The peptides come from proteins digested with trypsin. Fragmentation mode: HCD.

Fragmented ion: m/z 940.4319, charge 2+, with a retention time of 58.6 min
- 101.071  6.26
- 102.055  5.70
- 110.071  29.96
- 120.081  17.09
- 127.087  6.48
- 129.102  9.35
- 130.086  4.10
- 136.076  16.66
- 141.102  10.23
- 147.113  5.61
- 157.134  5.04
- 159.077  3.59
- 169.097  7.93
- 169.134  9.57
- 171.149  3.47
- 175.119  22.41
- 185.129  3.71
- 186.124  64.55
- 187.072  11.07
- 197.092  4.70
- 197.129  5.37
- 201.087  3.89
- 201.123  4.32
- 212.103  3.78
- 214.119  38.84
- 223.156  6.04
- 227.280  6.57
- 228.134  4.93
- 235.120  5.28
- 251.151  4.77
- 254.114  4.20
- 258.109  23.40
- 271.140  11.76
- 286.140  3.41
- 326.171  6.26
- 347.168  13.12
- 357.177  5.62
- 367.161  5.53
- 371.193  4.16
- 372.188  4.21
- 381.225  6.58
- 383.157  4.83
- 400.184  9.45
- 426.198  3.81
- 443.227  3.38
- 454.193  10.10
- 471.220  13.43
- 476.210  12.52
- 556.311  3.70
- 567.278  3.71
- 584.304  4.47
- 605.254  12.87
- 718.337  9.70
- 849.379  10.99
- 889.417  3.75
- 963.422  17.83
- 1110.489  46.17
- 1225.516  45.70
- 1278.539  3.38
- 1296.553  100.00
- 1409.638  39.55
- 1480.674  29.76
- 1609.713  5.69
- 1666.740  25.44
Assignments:
- 175.119: y1+
- 347.168: y3+
- 476.210: y4+
- 605.254: y5+
- 718.337: y6+
- 849.379: y7+
- 963.422: y8+
- 1110.489: y9+
- 1225.516: y10+
- 1296.553: y11+
- 1409.638: y12+
- 1480.674: y13+
- 1609.713: y14+
- 1666.740: y15+
- 214.119: b2+
- 271.140: b3+
- 400.184: b4+
- 471.220: b5+
- 584.304: b6+
- 1278.539: y11-H2O+
- 197.092: b2-NH3+
- 254.114: b3-NH3+
- 383.157: b4-NH3+
- 454.193: b5-NH3+
- 567.278: b6-NH3+
- 186.124: a2+
- 372.188: a4+
- 443.227: a5+
- 556.311: a6+
- 157.134: AI-CO internal
- 159.077: GE-CO internal
- 185.129: AI internal
- 187.072: GE internal
- 201.087: EA internal
- 258.109: GEA internal
- 286.140: VGE internal
- 357.177: VGEA internal
- 371.193: GEAI internal
- 102.055: imm(E)
- 120.081: imm(F)
Proposed sequence: NVGEAIADFNMIEEGDR
ID confidence: 99%
Other contenders: n/a
Modifications: none; Explained intensity: 79%; Bond coverage: 14 of 16; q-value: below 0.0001; Neutral mass: 1878.849 Da; Stretches of unproven order: N1-V2, G15-D16